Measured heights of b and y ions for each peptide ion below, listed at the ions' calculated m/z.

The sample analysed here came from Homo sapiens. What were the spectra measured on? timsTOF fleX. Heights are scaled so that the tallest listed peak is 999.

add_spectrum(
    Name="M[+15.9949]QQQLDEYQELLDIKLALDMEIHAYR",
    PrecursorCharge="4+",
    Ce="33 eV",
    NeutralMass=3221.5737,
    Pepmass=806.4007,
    peaks=[(404.160,291,"b3"),(409.219,256,"y3"),(460.226,280,"y7^2"),(532.218,172,"b4"),(546.278,606,"y4"),(574.282,535,"y9^2"),(645.302,410,"b5"),(659.362,291,"y5"),(730.390,999,"y12^2"),(760.329,434,"b6"),(788.405,143,"y6"),(844.445,274,"y14^2"),(889.372,303,"b7"),(900.987,321,"y15^2"),(957.529,309,"y16^2"),(1022.051,375,"y17^2"),(1034.472,339,"y8"),(1052.435,131,"b8"),(1086.080,351,"y18^2"),(1167.612,256,"y19^2"),(1282.617,238,"b21^2"),(1289.646,214,"y21^2"),(1331.678,149,"y11")]
)

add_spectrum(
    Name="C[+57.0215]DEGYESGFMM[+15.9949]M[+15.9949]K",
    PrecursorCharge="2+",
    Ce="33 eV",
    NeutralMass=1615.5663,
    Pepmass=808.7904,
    peaks=[(405.107,337,"b3"),(441.184,545,"y3"),(462.129,493,"b4"),(572.224,999,"y4"),(625.192,610,"b5"),(719.292,584,"y5"),(754.235,999,"b6"),(776.314,350,"y6"),(841.267,856,"b7"),(863.346,234,"y7"),(992.389,558,"y8"),(1045.357,454,"b9"),(1155.452,350,"y9"),(1212.473,623,"y10"),(1323.433,363,"b11"),(1341.516,714,"y11")]
)

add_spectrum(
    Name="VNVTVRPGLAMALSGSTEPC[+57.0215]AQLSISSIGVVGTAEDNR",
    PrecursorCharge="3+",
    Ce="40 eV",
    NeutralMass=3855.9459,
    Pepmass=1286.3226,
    peaks=[(404.189,105,"y3"),(669.404,720,"b6"),(705.316,349,"y6"),(762.338,859,"y7"),(827.951,999,"b17^2"),(861.406,534,"y8"),(908.974,651,"y18^2"),(1037.515,546,"y20^2"),(1120.562,546,"b22^2"),(1177.104,999,"b23^2"),(1304.644,651,"y13"),(1320.678,825,"b26^2"),(1420.736,116,"b28^2")]
)

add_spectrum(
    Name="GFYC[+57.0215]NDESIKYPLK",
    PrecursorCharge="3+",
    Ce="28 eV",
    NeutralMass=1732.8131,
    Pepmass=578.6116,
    peaks=[(357.250,301,"y3"),(368.160,190,"b3"),(520.313,576,"y4"),(546.800,380,"y9^2"),(603.822,322,"y10^2"),(648.408,270,"y5"),(683.837,835,"y11^2"),(761.492,217,"y6"),(765.369,999,"y12^2"),(838.903,270,"y13^2"),(848.524,243,"y7"),(977.567,132,"y8"),(1092.594,222,"y9"),(1206.636,100,"y10"),(1377.578,259,"b11")]
)

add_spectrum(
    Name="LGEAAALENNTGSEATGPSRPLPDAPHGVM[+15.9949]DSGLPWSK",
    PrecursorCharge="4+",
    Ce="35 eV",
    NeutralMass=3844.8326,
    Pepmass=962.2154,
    peaks=[(442.230,885,"b5"),(513.267,465,"b6"),(626.351,363,"b7"),(749.361,568,"y14^2"),(755.393,284,"b8"),(774.414,613,"y7"),(855.401,738,"y16^2"),(869.436,568,"b9"),(963.961,999,"b20^2"),(1069.030,102,"b22^2"),(1135.545,965,"y10"),(1141.548,114,"b12"),(1175.069,477,"b24^2"),(1381.664,363,"y27^2")]
)

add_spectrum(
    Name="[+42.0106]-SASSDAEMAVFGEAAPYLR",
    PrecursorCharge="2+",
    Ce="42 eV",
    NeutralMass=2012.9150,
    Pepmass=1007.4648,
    peaks=[(288.119,733,"b3"),(451.266,446,"y3"),(490.178,96,"b5"),(548.319,595,"y4"),(561.215,436,"b6"),(619.356,542,"y5"),(690.258,670,"b7"),(690.393,627,"y6"),(819.436,531,"y7"),(821.298,999,"b8"),(876.457,786,"y8"),(892.335,500,"b9"),(991.404,755,"b10"),(1023.526,988,"y9"),(1122.594,574,"y10"),(1138.472,287,"b11"),(1193.631,691,"y11"),(1195.494,425,"b12"),(1324.536,330,"b13"),(1453.714,457,"y13"),(1639.778,106,"y15")]
)

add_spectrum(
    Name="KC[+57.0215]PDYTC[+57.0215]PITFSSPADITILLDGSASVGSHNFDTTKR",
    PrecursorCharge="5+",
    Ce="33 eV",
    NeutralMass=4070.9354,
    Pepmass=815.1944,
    peaks=[(404.262,333,"y3"),(463.181,626,"b7^2"),(511.707,959,"b8^2"),(553.273,353,"y9^2"),(568.249,343,"b9^2"),(581.784,91,"y10^2"),(618.773,706,"b10^2"),(620.336,353,"y5"),(631.318,999,"y11^2"),(664.276,535,"b5"),(692.307,424,"b11^2"),(710.352,696,"y13^2"),(735.823,676,"b12^2"),(765.324,272,"b6"),(779.339,868,"b13^2"),(782.379,827,"y15^2"),(839.893,585,"y16^2"),(896.435,666,"y17^2"),(920.898,928,"b16^2"),(925.354,605,"b7"),(952.977,616,"y18^2"),(977.440,494,"b17^2"),(1009.519,596,"y19^2"),(1018.506,101,"y8"),(1027.964,585,"b18^2"),(1060.043,454,"y20^2"),(1105.538,333,"y9"),(1135.491,242,"b9"),(1141.048,414,"b20^2"),(1236.539,394,"b10"),(1258.143,504,"y24^2"),(1301.659,182,"y25^2"),(1345.175,515,"y26^2")]
)

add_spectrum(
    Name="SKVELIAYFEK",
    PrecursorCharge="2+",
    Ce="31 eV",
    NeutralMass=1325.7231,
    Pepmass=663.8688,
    peaks=[(423.224,999,"y3"),(444.245,861,"b4"),(586.287,112,"y4"),(657.324,524,"y5"),(670.413,462,"b6"),(741.451,475,"b7"),(770.408,737,"y6"),(883.492,712,"y7"),(904.514,500,"b8"),(1012.535,400,"y8"),(1111.603,674,"y9"),(1180.625,137,"b10")]
)

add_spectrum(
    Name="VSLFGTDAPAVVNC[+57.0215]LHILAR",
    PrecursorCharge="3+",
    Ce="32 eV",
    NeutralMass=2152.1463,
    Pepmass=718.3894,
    peaks=[(300.192,462,"b3"),(447.260,601,"b4"),(633.361,999,"y11^2"),(681.887,612,"y12^2"),(717.406,687,"y13^2"),(720.356,215,"b7"),(774.919,97,"y14^2"),(791.393,279,"b8"),(825.443,279,"y15^2"),(853.954,580,"y16^2"),(882.498,677,"y7"),(927.488,473,"y17^2"),(1095.609,193,"y9"),(1265.715,333,"y11")]
)